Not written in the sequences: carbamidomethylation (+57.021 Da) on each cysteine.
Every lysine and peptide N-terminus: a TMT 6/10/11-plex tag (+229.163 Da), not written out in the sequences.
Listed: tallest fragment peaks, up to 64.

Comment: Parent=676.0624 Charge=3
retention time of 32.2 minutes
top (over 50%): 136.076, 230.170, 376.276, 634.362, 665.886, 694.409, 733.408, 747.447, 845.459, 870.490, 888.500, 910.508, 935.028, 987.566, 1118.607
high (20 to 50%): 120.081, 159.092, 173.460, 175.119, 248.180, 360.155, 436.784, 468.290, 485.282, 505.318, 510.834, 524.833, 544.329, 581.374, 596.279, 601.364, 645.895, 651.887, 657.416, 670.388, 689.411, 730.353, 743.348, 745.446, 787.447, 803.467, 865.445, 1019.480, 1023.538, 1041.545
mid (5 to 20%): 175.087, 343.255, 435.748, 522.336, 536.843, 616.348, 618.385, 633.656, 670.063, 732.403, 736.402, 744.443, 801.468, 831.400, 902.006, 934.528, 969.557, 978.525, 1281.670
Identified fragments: 230.17 [intact tag], 803.47 [b10^2], 524.83 [b5^2], 175.12 [y1], 865.45 [y7], 120.08 [Imm-F], 670.39 [precursor-NH3^3], 645.90 [b7^2], 581.37 [b6^2], 468.29 [b4^2], 689.41 [b8^2], 736.40 [y6], 978.53 [y8], 670.06 [precursor-H2O^3]
First choice: FKSNLLESVEVFR - 0.99
PTMs: only the fixed ones; Molecular formula: C88[13C]8H154N20[15N]2O25; Mass error: -0.5 ppm; Bond coverage: 7 of 12; Protein's organism: Homo sapiens; Measured neutral mass: 2025.165 Da

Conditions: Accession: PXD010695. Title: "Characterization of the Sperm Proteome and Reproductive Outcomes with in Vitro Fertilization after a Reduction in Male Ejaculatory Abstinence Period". The sample analysed here came from Homo sapiens. Sample conditions: material: sperm from semen; clinical group: normal. The sample was digested using trypsin. Which instrument and fragmentation? Orbitrap Fusion and HCD.